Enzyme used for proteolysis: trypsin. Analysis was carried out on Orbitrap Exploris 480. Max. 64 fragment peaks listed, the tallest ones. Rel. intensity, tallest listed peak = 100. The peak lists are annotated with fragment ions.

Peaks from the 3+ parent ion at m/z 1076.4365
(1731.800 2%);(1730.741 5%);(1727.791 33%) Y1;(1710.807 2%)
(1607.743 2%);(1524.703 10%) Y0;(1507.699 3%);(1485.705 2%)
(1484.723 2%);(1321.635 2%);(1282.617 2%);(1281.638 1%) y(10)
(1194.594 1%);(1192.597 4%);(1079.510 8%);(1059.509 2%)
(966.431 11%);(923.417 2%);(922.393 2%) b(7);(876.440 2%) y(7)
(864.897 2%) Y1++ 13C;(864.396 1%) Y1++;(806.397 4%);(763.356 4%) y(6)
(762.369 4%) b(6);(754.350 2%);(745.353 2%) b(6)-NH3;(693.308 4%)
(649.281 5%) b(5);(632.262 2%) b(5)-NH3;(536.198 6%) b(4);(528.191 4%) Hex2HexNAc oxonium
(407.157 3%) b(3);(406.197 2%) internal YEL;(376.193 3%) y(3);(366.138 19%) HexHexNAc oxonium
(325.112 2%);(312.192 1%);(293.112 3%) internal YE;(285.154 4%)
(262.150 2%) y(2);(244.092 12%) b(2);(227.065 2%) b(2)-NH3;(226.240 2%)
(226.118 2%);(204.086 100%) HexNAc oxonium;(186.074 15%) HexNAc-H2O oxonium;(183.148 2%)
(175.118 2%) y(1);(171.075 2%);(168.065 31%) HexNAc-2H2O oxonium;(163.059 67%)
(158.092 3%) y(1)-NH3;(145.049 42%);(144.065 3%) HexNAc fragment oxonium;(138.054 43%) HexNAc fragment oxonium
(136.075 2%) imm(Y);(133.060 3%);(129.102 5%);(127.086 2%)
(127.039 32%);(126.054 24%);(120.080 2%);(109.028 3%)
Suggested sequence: DQYELLC[+57.0215]LN[+1702.5813]NSR
P(correct): 0.90
Runners-up: none in contention
Modifications: carbamidomethylation on C7 and an N-glycan of composition HexNAc2Hex8 on N9
Chemical formula: C127H207N21O73S
Calculated mass: 3226.2852 Da
Precursor mass error: +0.8 ppm
Matched intensity: 56%
Cleavages seen: 9 of 11
Precursor neutral mass: 3226.288 Da